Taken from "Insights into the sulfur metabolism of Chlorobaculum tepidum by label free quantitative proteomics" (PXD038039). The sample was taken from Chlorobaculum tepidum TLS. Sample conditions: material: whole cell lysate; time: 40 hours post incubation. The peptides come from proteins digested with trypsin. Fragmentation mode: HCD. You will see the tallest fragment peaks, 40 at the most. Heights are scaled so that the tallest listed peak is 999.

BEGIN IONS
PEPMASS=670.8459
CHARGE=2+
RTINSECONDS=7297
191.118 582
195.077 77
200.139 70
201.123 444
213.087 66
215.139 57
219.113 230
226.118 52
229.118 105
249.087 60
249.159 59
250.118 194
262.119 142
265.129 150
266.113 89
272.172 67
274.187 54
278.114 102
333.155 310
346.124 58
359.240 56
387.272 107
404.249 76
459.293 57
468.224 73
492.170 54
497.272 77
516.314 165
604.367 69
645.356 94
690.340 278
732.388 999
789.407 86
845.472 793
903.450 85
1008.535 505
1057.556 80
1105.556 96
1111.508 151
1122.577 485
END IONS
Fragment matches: a2 191.12, int(LS) 201.12, b2 219.11, int(NY-CO) 250.12, int(FN) 262.12, y2 274.19, int(NY) 278.11, b3 333.16, int(SEE) 346.12, y3 387.27, y4 516.31, y5 645.36, y6 732.39, y7 845.47, y8 1008.54, y9-NH3 1105.56, y9 1122.58
Proposed sequence: AFNYLSEEIVR
Confidence in the match: almost certain, 99%
Mods: none | Intensity explained: 73% | Cleavages seen: 8 of 10 | Species: Chlorobaculum tepidum